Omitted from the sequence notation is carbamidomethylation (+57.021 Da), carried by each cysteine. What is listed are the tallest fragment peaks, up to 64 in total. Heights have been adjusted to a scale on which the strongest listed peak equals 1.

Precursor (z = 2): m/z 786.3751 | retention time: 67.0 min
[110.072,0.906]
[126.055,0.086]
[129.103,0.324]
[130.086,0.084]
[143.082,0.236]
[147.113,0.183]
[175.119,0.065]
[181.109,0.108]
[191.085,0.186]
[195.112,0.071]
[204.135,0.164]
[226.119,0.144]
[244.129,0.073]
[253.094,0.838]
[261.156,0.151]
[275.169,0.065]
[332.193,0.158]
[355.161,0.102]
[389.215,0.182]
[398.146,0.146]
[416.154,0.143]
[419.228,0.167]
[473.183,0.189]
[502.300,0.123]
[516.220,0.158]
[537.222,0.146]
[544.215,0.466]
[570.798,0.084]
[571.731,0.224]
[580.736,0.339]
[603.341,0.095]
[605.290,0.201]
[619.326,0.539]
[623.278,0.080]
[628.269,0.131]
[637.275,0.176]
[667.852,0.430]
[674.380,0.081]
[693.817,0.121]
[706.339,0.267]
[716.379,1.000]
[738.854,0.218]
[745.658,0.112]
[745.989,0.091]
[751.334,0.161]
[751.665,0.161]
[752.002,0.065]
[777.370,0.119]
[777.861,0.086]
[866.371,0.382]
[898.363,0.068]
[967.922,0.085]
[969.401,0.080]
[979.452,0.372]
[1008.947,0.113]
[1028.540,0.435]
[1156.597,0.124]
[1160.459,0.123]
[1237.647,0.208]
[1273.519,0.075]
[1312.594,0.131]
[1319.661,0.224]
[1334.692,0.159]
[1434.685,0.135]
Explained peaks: y1 at 147.113 | y2 at 261.156 | y3 at 332.193 | y4 at 389.215 | y5 at 502.300 | y6 at 603.341 | y7 at 674.380 | y10 at 1028.540 | y12 at 1156.597 | y13 at 1319.661 | y14 at 1434.685 | b2 at 253.094 | b3 at 416.154 | b4 at 473.183 | b5 at 544.215 | b8 at 898.363 | b9 at 969.401 | y1-H2O at 129.103 | y1-NH3 at 130.086 | y2-NH3 at 244.129 | b3-H2O at 398.146 | a5 at 516.220 | p-H2O++ at 777.370 | p-NH3++ at 777.861 | internal GAP at 226.119 | internal PQE at 355.161 | immonium H at 110.072
Assignment: HDYGAPQEATLGANK
Match confidence: high, 99%
Modifications: none
Formula: C67H102N20O24
Theoretical neutral mass: 1570.7376 Da
Precursor error: -1.2 ppm
Explained intensity: 44%
Protein: Peptidyl-prolyl cis-trans isomerase FKBP10 (FKBP10, Q96AY3)
Location: 420-434
Taxon: Homo sapiens
Measured neutral mass: 1570.736 Da

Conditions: The sample was prepared from Homo sapiens. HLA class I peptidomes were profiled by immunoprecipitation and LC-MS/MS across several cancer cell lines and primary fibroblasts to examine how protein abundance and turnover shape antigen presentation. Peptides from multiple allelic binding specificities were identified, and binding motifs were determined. MS/MS fragmentation: HCD.